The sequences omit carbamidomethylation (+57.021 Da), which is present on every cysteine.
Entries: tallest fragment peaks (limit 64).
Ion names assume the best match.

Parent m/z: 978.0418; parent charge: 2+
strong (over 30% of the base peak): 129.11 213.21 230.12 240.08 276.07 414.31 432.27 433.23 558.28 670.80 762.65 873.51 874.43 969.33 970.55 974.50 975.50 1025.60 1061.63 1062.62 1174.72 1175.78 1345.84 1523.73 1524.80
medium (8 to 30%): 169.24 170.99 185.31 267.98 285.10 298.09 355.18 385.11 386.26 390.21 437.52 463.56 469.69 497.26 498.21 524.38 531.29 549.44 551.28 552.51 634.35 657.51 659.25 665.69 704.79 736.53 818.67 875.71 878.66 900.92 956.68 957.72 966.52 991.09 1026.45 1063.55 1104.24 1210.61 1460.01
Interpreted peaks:
ion	m/z
b2	213.21
b5	497.26
y10(2+)	531.29
y5	634.35
y8	873.51
p-H2O(2+)	969.33
y9	974.50
y10	1061.63
y10+i	1062.62
y11	1174.72
y11+i	1175.78
Best match: VLVGQNGLLSTPAASCVIR - highly likely, 90%
Mods: only the fixed ones
Chemical formula: C84H147N25O26S
Calculated monoisotopic mass: 1954.0670 Da
Error: +1.1 ppm
Cleavages seen: 7 of 18
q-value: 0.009
Residues the ladder does not order: V1-L2, V3-Q5, N6-L8, P12-A14, S15-R19

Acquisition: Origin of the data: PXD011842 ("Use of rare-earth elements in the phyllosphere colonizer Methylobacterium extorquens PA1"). Sample organism: Methylorubrum extorquens PA1. Conditions of this sample: strain: PA1; material: bacterial cells. The protease here was trypsin. Instrument used: Orbitrap Fusion. Fragmentation used: HCD. Fragments were measured at unit resolution, so match them within 0.5 m/z.